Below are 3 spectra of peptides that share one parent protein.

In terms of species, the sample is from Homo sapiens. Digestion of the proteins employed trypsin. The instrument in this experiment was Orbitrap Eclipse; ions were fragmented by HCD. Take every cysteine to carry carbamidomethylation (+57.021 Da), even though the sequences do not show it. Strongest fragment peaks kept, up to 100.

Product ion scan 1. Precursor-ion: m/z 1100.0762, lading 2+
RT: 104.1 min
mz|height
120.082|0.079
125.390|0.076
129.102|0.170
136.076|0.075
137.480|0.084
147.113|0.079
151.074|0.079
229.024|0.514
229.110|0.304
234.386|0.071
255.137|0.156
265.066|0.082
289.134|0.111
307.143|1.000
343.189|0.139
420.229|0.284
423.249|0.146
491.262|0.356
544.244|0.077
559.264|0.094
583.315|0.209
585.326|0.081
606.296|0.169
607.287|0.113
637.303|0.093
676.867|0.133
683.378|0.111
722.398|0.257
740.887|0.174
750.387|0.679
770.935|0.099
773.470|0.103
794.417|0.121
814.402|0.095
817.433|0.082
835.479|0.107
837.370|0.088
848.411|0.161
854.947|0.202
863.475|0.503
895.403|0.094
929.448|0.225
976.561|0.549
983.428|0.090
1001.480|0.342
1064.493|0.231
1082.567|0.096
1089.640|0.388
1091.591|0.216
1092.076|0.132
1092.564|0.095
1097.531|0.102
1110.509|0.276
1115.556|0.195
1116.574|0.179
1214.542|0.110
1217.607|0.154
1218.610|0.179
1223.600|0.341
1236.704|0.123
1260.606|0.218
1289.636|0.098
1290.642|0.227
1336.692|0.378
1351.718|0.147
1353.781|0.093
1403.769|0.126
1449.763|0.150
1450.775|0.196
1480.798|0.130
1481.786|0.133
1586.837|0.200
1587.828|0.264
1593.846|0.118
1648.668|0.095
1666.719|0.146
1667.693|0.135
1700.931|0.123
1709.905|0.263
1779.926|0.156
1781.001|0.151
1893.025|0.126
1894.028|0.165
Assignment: LGANSGLHIIIFDEIDAICK
P(correct): 0.99
What each peak is: 147.11 = y1 | 307.14 = y2 | 420.23 = y3 | 491.26 = y4 | 606.30 = y5 | 848.41 = y7 | 1110.51 = y9 | 1223.60 = y10 | 1336.69 = y11 | 1449.76 = y12 | 1586.84 = y13 | 750.39 = b8 | 863.48 = b9 | 976.56 = b10 | 1089.64 = b11 | 1236.70 = b12 | 1351.72 = b13 | 1480.80 = b14 | 740.89 = b14++ | 1593.85 = b15 | 854.95 = b16++ | 1779.93 = b17 | 1893.03 = b18 | 129.10 = y1-H2O | 289.13 = y2-H2O | 722.40 = a8 | 835.48 = a9 | 120.08 = imm(F) | 1450.78 = y12 M+1 | 1587.83 = y13 M+1 | 1894.03 = b18 M+1

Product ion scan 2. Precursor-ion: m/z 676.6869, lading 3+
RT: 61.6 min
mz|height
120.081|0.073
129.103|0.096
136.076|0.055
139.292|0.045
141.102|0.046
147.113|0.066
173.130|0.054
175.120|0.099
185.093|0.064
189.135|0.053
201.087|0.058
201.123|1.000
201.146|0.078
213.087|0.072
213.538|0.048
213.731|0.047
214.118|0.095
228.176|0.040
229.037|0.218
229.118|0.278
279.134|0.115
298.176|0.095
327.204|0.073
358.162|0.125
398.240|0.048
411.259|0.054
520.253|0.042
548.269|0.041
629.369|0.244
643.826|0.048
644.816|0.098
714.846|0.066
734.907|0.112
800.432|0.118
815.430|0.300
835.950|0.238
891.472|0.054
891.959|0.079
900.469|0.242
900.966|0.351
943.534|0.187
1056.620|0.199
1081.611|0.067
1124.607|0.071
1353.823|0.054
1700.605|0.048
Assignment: DIEAMDPSILKGEPATGKR
P(correct): 0.99
What each peak is: 175.12 = y1 | 629.37 = y6 | 815.43 = y8 | 943.53 = y9 | 1056.62 = y10 | 734.91 = y14++ | 800.43 = y15++ | 835.95 = y16++ | 900.47 = y17++ | 229.12 = b2 | 358.16 = b3 | 891.47 = y17-H2O++ | 891.96 = y17-NH3++ | 201.12 = a2 | 185.09 = internal-PS | 201.09 = internal-EA | 213.09 = internal-DP | 298.18 = internal-PSI | 411.26 = internal-PSIL | 900.97 = y17++ M+1

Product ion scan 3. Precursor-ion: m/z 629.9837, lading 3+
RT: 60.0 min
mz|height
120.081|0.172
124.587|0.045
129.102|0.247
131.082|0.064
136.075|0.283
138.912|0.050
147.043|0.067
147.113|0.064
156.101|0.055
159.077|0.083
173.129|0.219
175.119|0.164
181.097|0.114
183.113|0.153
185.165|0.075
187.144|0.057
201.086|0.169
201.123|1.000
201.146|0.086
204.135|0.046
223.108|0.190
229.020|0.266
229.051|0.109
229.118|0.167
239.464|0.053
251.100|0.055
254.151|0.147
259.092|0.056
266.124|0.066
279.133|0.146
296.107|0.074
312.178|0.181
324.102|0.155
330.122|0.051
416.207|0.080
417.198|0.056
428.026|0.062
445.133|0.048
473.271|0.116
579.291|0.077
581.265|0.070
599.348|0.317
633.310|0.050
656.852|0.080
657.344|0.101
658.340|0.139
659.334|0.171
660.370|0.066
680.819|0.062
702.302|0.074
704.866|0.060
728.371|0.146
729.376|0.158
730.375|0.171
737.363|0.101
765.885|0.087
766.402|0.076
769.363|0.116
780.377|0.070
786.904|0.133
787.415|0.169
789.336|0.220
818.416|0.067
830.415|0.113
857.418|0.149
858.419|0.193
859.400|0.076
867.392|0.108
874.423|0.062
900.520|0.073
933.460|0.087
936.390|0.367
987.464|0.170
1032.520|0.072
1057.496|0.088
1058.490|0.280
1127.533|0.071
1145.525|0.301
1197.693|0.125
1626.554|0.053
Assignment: DIEAM[Oxidation]DPSILKGEPATGK
P(correct): 0.99
What each peak is: 147.11 = y1 | 204.14 = y2 | 473.27 = y5 | 659.33 = y7 | 787.42 = y8 | 900.52 = y9 | 1197.69 = y12 | 599.35 = y12++ | 656.85 = y13++ | 730.38 = y14++ | 765.89 = y15++ | 830.42 = y16++ | 229.12 = b2 | 129.10 = y1-H2O | 201.12 = a2

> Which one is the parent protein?
Vesicle-fusing ATPase (NSF, P46459).

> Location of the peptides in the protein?
DIEAMDPSILKGEPATGK (151-168), DIEAMDPSILKGEPATGKR (151-169), LGANSGLHIIIFDEIDAICK (316-335).

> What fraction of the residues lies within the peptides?
39 out of 744 residues (5%).